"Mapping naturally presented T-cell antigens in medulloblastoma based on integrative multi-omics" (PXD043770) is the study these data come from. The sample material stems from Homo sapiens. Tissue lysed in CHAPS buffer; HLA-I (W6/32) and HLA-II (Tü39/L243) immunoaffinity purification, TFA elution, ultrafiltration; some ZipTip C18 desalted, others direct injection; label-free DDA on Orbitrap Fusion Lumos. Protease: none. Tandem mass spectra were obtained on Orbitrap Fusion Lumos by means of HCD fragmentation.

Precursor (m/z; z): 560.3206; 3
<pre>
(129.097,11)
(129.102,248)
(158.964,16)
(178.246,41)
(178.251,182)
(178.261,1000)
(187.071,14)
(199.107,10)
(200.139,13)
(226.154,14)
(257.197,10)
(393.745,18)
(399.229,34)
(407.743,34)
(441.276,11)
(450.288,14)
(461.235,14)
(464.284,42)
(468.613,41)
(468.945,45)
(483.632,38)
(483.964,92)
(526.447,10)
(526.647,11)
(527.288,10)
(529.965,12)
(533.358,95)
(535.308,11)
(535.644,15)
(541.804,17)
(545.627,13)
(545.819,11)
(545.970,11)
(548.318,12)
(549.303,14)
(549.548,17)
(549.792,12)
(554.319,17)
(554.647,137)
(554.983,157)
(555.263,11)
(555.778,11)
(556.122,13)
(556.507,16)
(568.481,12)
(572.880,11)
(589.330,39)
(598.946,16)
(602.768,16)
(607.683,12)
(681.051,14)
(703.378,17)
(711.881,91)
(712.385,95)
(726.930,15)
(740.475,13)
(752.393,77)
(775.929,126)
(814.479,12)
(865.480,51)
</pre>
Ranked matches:
1. KKSKENVLYKKQEG 90%
Modifications: none; Calculated mass: 1677.9414 Da; Intensity explained: 38%; Cleavages seen: 6 of 13; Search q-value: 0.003; From protein: 26S proteasome regulatory subunit 4 (PSMC1, P62191); Residues: 420-433; Residues the ladder does not order: S3-V7, K11-G14
Assigned peaks:
461.24 → y4
589.33 → y5
752.39 → y6
865.48 → y7
711.88 → y12(2+)
775.93 → y13(2+)
257.20 → b2
129.10 → b2(2+)
814.48 → b7
407.74 → b7(2+)
464.28 → b8(2+)
545.82 → b9(2+)
187.07 → y2-H2O
399.23 → b7-NH3(2+)
554.32 → parent-H2O(3+)
554.65 → parent-NH3(3+)
548.32 → int(YKKQ)
554.98 → parent-NH3(3+) M+1
712.39 → y12(2+) M+1